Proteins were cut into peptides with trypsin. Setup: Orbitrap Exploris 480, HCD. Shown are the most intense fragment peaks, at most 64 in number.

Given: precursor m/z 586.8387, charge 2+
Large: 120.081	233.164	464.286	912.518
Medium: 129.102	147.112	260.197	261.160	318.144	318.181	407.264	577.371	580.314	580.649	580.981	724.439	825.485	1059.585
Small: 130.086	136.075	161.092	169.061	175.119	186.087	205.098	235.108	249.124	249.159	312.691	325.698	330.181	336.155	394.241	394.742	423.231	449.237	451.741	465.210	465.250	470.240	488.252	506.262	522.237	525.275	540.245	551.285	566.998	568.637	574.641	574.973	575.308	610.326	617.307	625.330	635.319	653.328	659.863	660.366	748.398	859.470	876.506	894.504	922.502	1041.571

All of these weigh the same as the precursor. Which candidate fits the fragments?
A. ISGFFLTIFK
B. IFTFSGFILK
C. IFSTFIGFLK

It's C: IFSTFIGFLK.

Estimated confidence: near certain
Assigned peaks: {"147.11": "y1", "260.20": "y2", "407.26": "y3", "464.29": "y4", "577.37": "y5", "724.44": "y6", "825.49": "y7", "912.52": "y8", "1059.59": "y9", "261.16": "b2", "449.24": "b4", "129.10": "y1-H2O", "130.09": "y1-NH3", "894.50": "y8-H2O", "1041.57": "y9-H2O", "330.18": "b3-H2O", "748.40": "b7-H2O", "233.16": "a2", "205.10": "int. GF", "235.11": "int. FS", "249.12": "int. TF", "318.14": "int. FST-H2O", "318.18": "int. FIG", "336.16": "int. FST", "465.25": "int. FIGF", "120.08": "Imm-F"}